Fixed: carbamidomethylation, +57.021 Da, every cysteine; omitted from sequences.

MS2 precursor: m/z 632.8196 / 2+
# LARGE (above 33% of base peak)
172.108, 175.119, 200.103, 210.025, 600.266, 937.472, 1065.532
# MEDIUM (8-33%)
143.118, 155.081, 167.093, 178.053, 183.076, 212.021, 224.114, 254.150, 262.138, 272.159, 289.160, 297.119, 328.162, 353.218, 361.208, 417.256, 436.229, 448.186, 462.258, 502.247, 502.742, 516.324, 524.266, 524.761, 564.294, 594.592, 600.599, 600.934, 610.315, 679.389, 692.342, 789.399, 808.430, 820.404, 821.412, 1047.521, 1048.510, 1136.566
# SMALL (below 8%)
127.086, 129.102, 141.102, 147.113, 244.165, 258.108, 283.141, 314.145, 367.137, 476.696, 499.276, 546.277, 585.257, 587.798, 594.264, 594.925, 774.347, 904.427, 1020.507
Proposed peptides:
  QAFENGVRMGR, less likely, 30%
  something unlisted, more likely than not, 70%
Neutral mass: 1263.625 Da
Ion assignments: {"a2": 172.108, "y1": 175.119, "b2-17": 183.076, "b2": 200.103, "y4-17": 502.247, "y9-18(2+)": 524.266, "y9-17(2+)": 524.761, "y9-18": 1047.521, "y9-17": 1048.510, "y9": 1065.532, "y10": 1136.566}

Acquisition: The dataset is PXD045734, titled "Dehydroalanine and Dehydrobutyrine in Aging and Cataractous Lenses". Material from Homo sapiens was analysed. Sample conditions: material: lens fiber cells; extract: urea-insoluble fraction; lens region: cortex. enzyme=trypsin. Instrument: Q Exactive (fragmentation by HCD).